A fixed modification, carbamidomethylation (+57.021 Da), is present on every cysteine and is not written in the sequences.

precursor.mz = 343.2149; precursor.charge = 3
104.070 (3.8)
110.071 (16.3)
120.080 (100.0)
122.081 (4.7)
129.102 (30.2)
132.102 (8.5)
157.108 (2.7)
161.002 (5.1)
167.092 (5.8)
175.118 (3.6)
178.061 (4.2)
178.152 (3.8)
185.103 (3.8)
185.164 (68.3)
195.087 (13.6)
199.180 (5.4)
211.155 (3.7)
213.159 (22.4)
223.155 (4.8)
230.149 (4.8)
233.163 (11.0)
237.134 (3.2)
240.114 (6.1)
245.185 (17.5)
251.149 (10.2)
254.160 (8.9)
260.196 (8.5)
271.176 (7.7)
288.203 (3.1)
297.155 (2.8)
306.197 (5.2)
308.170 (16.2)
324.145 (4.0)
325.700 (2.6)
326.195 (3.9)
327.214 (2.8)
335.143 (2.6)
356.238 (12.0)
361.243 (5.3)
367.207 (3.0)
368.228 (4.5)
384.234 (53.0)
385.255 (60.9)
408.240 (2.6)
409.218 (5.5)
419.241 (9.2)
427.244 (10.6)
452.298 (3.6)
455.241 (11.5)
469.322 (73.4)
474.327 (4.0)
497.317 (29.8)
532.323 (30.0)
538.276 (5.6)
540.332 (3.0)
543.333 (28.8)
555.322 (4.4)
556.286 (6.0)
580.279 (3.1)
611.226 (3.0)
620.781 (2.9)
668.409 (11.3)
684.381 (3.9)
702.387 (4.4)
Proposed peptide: VLFGHLTKI - 0.99
Chemical formula: C50H82N12O11; Error: +0.3 ppm; Explained intensity: 35%; Bond coverage: 7 of 8; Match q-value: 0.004; From protein: Rho GTPase-activating protein 15 (ARHGAP15, Q53QZ3); Position in protein: 408-416; Order not shown by the fragments: V1-L2
Peak identities:
mz,ion
132.102,y1
260.196,y2
361.243,y3
474.327,y4
306.197,y5++
668.409,y6
408.240,y7++
213.159,b2
325.700,y6-H2O++
326.195,y6-NH3++
185.164,a2
308.170,int GHL
409.218,int GHLT
455.241,int LFGH
110.071,imm H
120.080,imm F

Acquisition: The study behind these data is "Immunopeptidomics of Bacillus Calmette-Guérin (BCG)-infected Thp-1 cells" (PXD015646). Sample details: organism: Homo sapiens infected with Mycobacterium bovis BCG; strain: THP-1; material: macrophage-like cells (PMA-differentiated); treatment: infection with BCG-GFP; extract: HLA class I-bound peptides (W6/32 immunoprecipitation); fraction: pooled odd HPLC fractions. The spectra come from peptides that were not subjected to protease digestion. Tandem mass spectra were obtained on Orbitrap Fusion Lumos.